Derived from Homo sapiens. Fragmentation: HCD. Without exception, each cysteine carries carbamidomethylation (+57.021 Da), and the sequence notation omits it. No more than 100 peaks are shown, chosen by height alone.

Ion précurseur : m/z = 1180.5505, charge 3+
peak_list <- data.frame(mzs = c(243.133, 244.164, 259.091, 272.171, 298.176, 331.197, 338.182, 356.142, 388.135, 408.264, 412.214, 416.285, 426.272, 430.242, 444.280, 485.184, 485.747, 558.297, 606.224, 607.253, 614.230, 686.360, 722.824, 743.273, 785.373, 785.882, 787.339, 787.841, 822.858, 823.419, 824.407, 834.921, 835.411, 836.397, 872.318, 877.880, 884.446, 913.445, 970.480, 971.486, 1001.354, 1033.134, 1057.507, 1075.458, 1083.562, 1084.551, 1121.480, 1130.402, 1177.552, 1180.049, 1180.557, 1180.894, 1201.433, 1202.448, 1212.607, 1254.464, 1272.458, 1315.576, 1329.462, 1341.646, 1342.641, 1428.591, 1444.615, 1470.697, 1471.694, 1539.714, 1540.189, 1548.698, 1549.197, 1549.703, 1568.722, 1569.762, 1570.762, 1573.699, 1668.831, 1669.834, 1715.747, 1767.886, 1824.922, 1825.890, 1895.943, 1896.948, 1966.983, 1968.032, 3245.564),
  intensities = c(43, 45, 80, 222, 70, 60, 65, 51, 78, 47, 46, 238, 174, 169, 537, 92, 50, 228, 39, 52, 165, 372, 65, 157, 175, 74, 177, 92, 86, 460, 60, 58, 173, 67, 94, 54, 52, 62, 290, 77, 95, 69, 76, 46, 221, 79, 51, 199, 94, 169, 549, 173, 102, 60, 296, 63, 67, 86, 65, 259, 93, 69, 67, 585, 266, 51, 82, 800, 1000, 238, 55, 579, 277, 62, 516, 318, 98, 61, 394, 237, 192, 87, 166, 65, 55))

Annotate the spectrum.
- EL internal, 243.133
- EE internal, 259.091
- y2, 272.171
- b3, 331.197
- PEE internal, 356.142
- EEE internal, 388.135
- y7^2+, 412.214
- a4, 416.285
- b4-18, 426.272
- y4, 430.242
- b4, 444.280
- PEEE internal, 485.184
- y8^2+, 485.747
- y5, 558.297
- PEEEE internal, 614.230
- y6, 686.360
- b12^2+, 722.824
- PEEEEE internal, 743.273
- y13^2+, 785.373
- y13^2+ isotope, 785.882
- b13^2+, 787.339
- b13^2+ isotope, 787.841
- b14^2+, 822.858
- y7, 823.419
- y14^2+, 834.921
- b16-18^2+, 877.880
- y15^2+, 884.446
- y8, 970.480
- y8 isotope, 971.486
- b9, 1057.507
- y9, 1083.562
- y21^2+, 1177.552
- parent^3+, 1180.557
- parent^3+ isotope, 1180.894
- y10, 1212.607
- b11, 1315.576
- y11, 1341.646
- y11 isotope, 1342.641
- b12, 1444.615
- y12, 1470.697
- y12 isotope, 1471.694
- y27-18^2+, 1539.714
- y27-17^2+, 1540.189
- y27^2+, 1548.698
- y27^2+ isotope, 1549.197
- y27^2+ 2nd isotope, 1549.703
- y13, 1569.762
- y13 isotope, 1570.762
- b13, 1573.699
- y14, 1668.831
- y14 isotope, 1669.834
- b15, 1715.747
- y15, 1767.886
- y16, 1824.922
- y17, 1895.943
- y17 isotope, 1896.948
- y18, 1966.983

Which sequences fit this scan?
KTTIPEEEEEEEEAAGVVVEEELFHQQGTPR (0.90)

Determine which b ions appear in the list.
b3, b4, b9, b11, b12, b13, b14 and b15.

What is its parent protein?
Lamin-B1 (LMNB1, P20700), residues 547 to 577.

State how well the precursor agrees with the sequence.
The calculated value is m/z 1180.5602, and the resulting error is -8.2 ppm.